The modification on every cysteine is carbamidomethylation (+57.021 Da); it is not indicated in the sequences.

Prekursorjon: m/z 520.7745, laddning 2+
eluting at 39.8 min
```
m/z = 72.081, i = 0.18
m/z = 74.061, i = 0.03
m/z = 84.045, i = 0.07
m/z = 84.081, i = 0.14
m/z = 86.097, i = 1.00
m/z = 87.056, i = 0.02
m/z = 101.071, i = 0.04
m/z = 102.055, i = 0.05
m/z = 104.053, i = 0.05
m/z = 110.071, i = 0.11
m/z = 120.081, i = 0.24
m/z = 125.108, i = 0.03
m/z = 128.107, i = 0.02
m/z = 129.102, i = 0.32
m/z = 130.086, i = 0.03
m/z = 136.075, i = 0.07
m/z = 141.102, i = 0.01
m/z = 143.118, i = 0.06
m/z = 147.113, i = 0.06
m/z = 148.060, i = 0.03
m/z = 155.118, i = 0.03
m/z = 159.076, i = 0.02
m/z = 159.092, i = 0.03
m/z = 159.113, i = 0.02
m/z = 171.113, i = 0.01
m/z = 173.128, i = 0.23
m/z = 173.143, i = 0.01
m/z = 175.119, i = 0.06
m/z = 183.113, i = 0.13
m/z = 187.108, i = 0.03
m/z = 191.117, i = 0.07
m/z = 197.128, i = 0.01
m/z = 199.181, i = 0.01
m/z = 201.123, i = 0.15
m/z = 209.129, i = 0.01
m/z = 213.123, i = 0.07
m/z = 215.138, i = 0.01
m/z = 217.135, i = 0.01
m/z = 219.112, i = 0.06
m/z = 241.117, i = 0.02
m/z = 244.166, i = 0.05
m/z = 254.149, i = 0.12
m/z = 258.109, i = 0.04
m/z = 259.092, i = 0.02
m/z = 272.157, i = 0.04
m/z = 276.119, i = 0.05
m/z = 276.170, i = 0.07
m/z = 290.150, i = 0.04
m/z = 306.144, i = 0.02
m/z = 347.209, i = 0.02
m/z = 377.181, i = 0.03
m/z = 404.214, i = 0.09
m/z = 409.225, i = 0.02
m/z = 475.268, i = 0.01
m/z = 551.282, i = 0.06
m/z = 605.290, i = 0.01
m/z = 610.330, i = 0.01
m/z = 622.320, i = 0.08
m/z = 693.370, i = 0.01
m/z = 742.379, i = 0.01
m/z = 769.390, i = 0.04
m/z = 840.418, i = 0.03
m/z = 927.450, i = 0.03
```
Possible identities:
- LSAFAFKQE: very strong
Chemical formula: C49H73N11O14; Calculated monoisotopic mass: 1039.5338 Da; Error: +0.6 ppm; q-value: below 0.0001; Organism: Homo sapiens; Neutral mass: 1039.534 Da
Interpreted peaks:
```
m/z = 72.081, i = 0.18, id = ?
m/z = 74.061, i = 0.03, id = ?
m/z = 84.045, i = 0.07, id = E-H2O immonium
m/z = 84.081, i = 0.14, id = K-NH3 immonium
m/z = 86.097, i = 1.00, id = L/I immonium
m/z = 87.056, i = 0.02, id = ?
m/z = 101.071, i = 0.04, id = Q immonium
m/z = 102.055, i = 0.05, id = E immonium
m/z = 104.053, i = 0.05, id = ?
m/z = 110.071, i = 0.11, id = ?
m/z = 120.081, i = 0.24, id = F immonium
m/z = 125.108, i = 0.03, id = ?
m/z = 128.107, i = 0.02, id = ?
m/z = 129.102, i = 0.32, id = ?
m/z = 130.086, i = 0.03, id = ?
m/z = 136.075, i = 0.07, id = ?
m/z = 141.102, i = 0.01, id = ?
m/z = 143.118, i = 0.06, id = ?
m/z = 147.113, i = 0.06, id = ?
m/z = 148.060, i = 0.03, id = y1
m/z = 155.118, i = 0.03, id = ?
m/z = 159.076, i = 0.02, id = int. SA
m/z = 159.092, i = 0.03, id = ?
m/z = 159.113, i = 0.02, id = ?
m/z = 171.113, i = 0.01, id = ?
m/z = 173.128, i = 0.23, id = a2
m/z = 173.143, i = 0.01, id = ?
m/z = 175.119, i = 0.06, id = ?
m/z = 183.113, i = 0.13, id = b2-H2O
m/z = 187.108, i = 0.03, id = ?
m/z = 191.117, i = 0.07, id = int. AF-CO
m/z = 197.128, i = 0.01, id = ?
m/z = 199.181, i = 0.01, id = ?
m/z = 201.123, i = 0.15, id = b2
m/z = 209.129, i = 0.01, id = ?
m/z = 213.123, i = 0.07, id = ?
m/z = 215.138, i = 0.01, id = ?
m/z = 217.135, i = 0.01, id = ?
m/z = 219.112, i = 0.06, id = int. AF
m/z = 241.117, i = 0.02, id = ?
m/z = 244.166, i = 0.05, id = a3
m/z = 254.149, i = 0.12, id = b3-H2O
m/z = 258.109, i = 0.04, id = y2-H2O
m/z = 259.092, i = 0.02, id = y2-NH3
m/z = 272.157, i = 0.04, id = b3
m/z = 276.119, i = 0.05, id = y2
m/z = 276.170, i = 0.07, id = int. FK
m/z = 290.150, i = 0.04, id = int. AFA
m/z = 306.144, i = 0.02, id = int. SAF
m/z = 347.209, i = 0.02, id = int. AFK
m/z = 377.181, i = 0.03, id = int. SAFA
m/z = 404.214, i = 0.09, id = y3
m/z = 409.225, i = 0.02, id = ?
m/z = 475.268, i = 0.01, id = int. AFKQ
m/z = 551.282, i = 0.06, id = y4
m/z = 605.290, i = 0.01, id = y5-NH3
m/z = 610.330, i = 0.01, id = ?
m/z = 622.320, i = 0.08, id = y5
m/z = 693.370, i = 0.01, id = ?
m/z = 742.379, i = 0.01, id = ?
m/z = 769.390, i = 0.04, id = y6
m/z = 840.418, i = 0.03, id = y7
m/z = 927.450, i = 0.03, id = y8
```

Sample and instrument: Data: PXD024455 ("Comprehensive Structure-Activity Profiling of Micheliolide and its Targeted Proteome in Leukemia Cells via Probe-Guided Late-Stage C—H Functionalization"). Organism of origin: Homo sapiens. Conditions of this sample: strain: M9-ENL1; material: cell lysate; extract: neutravidin pull-down with biotinylated micheliolide probe. Digestion enzyme: trypsin. Peptides were fragmented with HCD and the spectra were recorded on Q Exactive Plus.